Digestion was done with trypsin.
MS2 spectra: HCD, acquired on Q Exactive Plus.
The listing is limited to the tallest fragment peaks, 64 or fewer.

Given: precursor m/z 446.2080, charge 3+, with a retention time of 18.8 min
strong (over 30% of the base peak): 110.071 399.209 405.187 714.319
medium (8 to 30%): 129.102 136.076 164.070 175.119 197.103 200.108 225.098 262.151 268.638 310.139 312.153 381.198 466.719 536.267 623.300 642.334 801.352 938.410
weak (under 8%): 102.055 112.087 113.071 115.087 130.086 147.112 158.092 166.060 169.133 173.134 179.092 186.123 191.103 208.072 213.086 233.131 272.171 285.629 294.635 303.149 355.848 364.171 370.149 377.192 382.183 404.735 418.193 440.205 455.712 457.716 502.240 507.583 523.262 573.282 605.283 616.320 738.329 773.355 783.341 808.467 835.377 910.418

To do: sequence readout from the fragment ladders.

The neutral mass calculated from the precursor m/z 446.2080 and charge 3+ is 1335.602 Da.

y series, reading in from the C-terminus, initial value water plus a proton (19.018):
y1 175.119: +156.101 = R
y2 262.151: +87.032 = S
y3 399.209: +137.058 = H
y4 536.267: +137.058 = H
y5 623.300: +87.033 = S
y6 738.329: +115.029 = D
y7 835.377: +97.048 = P
From the last y ion up to MH+: 501.23 = a gap of unknown composition

b series | from N-terminus | start H+ (1.007):
b? 405.187: +404.180 = a gap of unknown composition
b? 502.240: +97.053 = P
b? 714.319: +212.079 = a gap that could be D + P
b? 801.352: +87.033 = S
b? 938.410: +137.058 = H
What is left from the last b ion to MH+ less water: 380.19 = a gap of unknown composition

Result: [gap 404.180]PPDSHHSR, incomplete where a mass is shown.

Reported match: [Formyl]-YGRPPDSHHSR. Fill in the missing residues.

- [Formyl]-YGR: calculated 404.181, observed 404.180
Total: 1335.607 Da calculated, 1335.602 Da from the precursor.

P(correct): 90%
Matched peaks:
175.119: y1
262.151: y2
399.209: y3
200.108: y3(2+)
536.267: y4
268.638: y4(2+)
623.300: y5
312.153: y5(2+)
738.329: y6
835.377: y7
418.193: y7(2+)
466.719: y8(2+)
573.282: y10(2+)
405.187: b3
502.240: b4
714.319: b6
801.352: b7
938.410: b8
158.092: y1-NH3
381.198: y3-H2O
382.183: y3-NH3
191.103: y3-H2O(2+)
303.149: y5-H2O(2+)
457.716: y8-H2O(2+)
783.341: b7-H2O
164.070: a1
377.192: a3
773.355: a7
910.418: a8
440.205: p-H2O(3+)
197.103: int SH-CO
213.086: int PD
225.098: int SH
310.139: int PPD
110.071: imm H
112.087: imm R-NH3
136.076: imm Y